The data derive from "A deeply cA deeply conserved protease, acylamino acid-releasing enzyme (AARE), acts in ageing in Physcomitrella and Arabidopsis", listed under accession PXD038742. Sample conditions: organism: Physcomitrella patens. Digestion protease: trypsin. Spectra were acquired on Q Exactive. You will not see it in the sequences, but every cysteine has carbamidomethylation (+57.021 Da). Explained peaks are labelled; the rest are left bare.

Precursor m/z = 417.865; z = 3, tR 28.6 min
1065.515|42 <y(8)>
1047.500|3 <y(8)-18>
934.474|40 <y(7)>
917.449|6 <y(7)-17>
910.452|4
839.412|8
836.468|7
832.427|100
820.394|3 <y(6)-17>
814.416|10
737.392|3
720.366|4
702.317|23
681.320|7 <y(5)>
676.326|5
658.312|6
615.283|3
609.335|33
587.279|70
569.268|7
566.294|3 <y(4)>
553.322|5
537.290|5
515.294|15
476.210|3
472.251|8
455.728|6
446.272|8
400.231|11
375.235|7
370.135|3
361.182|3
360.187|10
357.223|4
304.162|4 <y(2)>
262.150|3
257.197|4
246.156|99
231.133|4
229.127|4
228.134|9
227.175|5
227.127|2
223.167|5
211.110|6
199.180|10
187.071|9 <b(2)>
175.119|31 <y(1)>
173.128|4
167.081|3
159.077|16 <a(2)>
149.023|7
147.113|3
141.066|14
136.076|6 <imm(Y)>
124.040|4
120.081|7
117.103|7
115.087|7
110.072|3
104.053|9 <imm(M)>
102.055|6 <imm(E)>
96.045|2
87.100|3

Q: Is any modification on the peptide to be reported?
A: No, nothing to report.

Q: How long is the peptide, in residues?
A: Peptide length = 10 residues.

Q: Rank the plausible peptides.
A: GEMPRDVYER
Match confidence: 98%
Probable co-eluting peptide: ILLASSQHPQR (3+), giving b(2) 227.175, y(3) 400.231, y(4) 537.290, y(7) 839.412, y(8) 910.452